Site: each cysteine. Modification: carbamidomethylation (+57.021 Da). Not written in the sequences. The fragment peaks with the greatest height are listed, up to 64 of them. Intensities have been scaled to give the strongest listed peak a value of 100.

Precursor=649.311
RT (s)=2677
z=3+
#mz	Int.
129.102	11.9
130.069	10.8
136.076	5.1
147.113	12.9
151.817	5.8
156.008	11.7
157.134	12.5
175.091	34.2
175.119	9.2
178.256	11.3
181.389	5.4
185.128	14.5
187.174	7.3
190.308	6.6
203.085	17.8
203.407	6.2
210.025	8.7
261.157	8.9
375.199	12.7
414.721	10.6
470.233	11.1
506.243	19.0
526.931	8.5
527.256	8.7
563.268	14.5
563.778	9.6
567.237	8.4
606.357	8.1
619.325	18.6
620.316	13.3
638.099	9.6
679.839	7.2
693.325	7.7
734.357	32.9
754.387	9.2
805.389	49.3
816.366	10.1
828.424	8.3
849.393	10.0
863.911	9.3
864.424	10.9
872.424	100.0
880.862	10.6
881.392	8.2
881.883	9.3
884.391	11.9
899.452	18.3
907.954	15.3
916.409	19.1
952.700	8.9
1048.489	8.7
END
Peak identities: 872.42 is y17^2+ | 805.39 is y7 | 175.09 is a2 | 734.36 is y6 | 916.41 is y8-NH3 | 506.24 is y4 | 619.33 is y5 | 899.45 is b9 | 203.09 is b2 | 907.95 is y18^2+ | 375.20 is y3 | 863.91 is y17-NH3^2+ | 175.12 is y1 | 527.26 is int PSRAD | 693.33 is y14-H2O^2+
ID: MAPSRADGLGGQADLMAER
Reliability: 99%
Modifications: none
Monoisotopic mass: 1944.9146 Da
Intensity explained: 52%
Backbone bonds with an ion: 9 of 18
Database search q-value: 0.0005
Order not shown by the fragments: P3-L9, G10-Q12, A17-E18

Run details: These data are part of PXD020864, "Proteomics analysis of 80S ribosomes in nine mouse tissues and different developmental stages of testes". In terms of species, the sample is from Mus musculus. Conditions of this sample: material: brain; time: adult; extract: 80S ribosome (monosome) proteins. The protein sample was treated with trypsin for digestion. Spectra from Orbitrap Fusion Lumos, fragmentation method HCD.